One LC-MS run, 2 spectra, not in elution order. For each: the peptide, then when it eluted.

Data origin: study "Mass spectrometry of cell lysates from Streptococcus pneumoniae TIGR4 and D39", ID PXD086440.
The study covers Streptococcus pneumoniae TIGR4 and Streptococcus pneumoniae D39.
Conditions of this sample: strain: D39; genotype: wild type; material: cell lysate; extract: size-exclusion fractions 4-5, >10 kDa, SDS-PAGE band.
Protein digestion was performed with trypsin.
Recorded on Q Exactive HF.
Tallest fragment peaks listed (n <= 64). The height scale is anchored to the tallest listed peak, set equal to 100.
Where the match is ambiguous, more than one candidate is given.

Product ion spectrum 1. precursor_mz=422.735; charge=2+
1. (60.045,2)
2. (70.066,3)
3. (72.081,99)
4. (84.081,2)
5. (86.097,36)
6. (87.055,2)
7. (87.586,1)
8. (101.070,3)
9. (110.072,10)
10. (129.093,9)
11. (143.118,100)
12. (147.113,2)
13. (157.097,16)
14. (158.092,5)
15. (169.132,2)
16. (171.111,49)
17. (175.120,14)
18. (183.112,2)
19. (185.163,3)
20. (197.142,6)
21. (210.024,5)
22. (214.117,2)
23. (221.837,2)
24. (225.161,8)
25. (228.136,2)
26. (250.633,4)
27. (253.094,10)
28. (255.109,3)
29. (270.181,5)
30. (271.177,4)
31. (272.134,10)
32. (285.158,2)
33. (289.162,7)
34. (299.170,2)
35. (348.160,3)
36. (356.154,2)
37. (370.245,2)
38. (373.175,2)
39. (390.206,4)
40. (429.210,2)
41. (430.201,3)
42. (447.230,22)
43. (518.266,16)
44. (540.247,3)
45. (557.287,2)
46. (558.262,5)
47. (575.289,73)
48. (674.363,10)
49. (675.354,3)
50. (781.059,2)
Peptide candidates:
1. GLVGAGTNR: 99%
Explained peaks: a2 at 143.118, V immonium at 72.081, y6 at 575.289, b2 at 171.111, L/I immonium at 86.097, y4 at 447.230, y5 at 518.266, internal VG at 157.097, y1 at 175.120, y7 at 674.363, y2-NH3 at 272.134, y2 at 289.162, b3 at 270.181, y1-NH3 at 158.092, y6-NH3 at 558.262, y3 at 390.206, y5-H2O^2+ at 250.633, y4-NH3 at 430.201, y6-H2O at 557.287, N immonium at 87.055
Recorded at 17.4 min

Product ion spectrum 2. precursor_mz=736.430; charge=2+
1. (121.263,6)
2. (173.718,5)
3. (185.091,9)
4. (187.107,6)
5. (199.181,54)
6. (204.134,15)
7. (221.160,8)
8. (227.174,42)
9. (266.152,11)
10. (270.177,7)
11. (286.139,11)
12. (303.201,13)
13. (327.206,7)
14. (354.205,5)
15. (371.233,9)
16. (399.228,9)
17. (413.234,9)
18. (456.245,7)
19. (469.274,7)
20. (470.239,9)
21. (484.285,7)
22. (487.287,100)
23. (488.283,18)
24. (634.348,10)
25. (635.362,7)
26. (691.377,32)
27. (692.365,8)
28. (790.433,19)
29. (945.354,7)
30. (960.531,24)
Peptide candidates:
1. ILADVGLVGFPSVGK: 99%
Explained peaks: y5 at 487.287, a2 at 199.181, b2 at 227.174, y7 at 691.377, y10 at 960.531, y8 at 790.433, y2 at 204.134, y3 at 303.201, internal ADV at 286.139, y6 at 634.348, b4 at 413.234, internal PS at 185.091, internal VGL at 270.177, y5-H2O at 469.274, y2-NH3 at 187.107
Recorded at 77.7 min